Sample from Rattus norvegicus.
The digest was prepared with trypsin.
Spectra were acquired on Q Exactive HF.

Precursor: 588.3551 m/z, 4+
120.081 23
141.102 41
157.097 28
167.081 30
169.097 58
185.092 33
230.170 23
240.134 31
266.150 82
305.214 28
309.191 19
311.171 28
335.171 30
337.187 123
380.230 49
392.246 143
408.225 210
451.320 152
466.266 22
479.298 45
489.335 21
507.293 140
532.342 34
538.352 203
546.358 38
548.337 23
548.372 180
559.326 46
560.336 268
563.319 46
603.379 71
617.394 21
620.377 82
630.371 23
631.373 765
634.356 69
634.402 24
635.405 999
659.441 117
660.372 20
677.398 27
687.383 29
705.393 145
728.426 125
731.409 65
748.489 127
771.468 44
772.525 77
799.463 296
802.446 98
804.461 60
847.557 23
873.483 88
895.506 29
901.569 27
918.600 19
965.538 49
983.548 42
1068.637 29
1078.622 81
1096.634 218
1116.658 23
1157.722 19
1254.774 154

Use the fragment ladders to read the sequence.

The uncharged mass of the precursor at m/z 588.3551 (4+) is 2349.391 Da.

y fragments, read from the C-terminus, starting with one water and one proton (19.018):
y1 451.320: +432.302 = K(+304.21)
y2 538.352: +87.032 = S
y3 635.405: +97.053 = P
y4 748.489: +113.084 = L/I
y5 847.557: +99.068 = V
y6 918.600: +71.043 = A
y? 1157.722: +239.122 = a gap, left open
y? 1254.774: +97.052 = P
Step from the final y ion to the whole peptide (MH+): 1095.62 = a gap, left open

b ions: N-terminus first, starting mass one proton (1.007):
b1 392.246: +391.239 = S with the terminal +304.21
b3 560.336: +168.090 = tentatively A + P, order unknown
b4 631.373: +71.037 = A
b5 728.426: +97.053 = P
b6 799.463: +71.037 = A
b8 983.548: +184.085 = tentatively P + S, order unknown
b9 1096.634: +113.086 = L/I

Sequence with mass gaps: [TMTpro]-S<gap 168.090>APA<gap 184.085>LP<gap 239.122>AVLPSK[TMTpro]. Mass does not tell L from I, so L stands for either.

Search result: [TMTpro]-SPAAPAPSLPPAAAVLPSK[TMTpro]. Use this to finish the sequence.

Gap 168.090 -> PA (168.090)
Gap 184.085 -> PS (184.085)
Gap 239.122 -> PAA (239.127)
Its calculated mass is 2349.392 Da, and the precursor gives 2349.391.

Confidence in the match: 0.99
Peak labels:
635.405	y3
631.373	b4
799.463	b6
560.336	b3
1096.634	b9
408.225	int PAAPA
538.352	y2
1254.774	y10
451.320	y1
392.246	b1
507.293	int PPAAAV
748.489	y4
728.426	b5
337.187	int PAAP
266.150	int PAP
1078.622	b9-H2O
603.379	a4
169.097	int PA
965.538	b8-H2O
563.319	int PAPSLP
771.468	a6
983.548	b8
141.102	int PA-CO
532.342	a3
185.092	int PS
240.134	int PAA
167.081	int PS-H2O
1068.637	a9
311.171	int AAPA
305.214	cleaved tag
157.097	int PS-CO
901.569	y6-NH3
847.557	y5
466.266	int PAPSL
617.394	y3-H2O
918.600	y6
1157.722	y9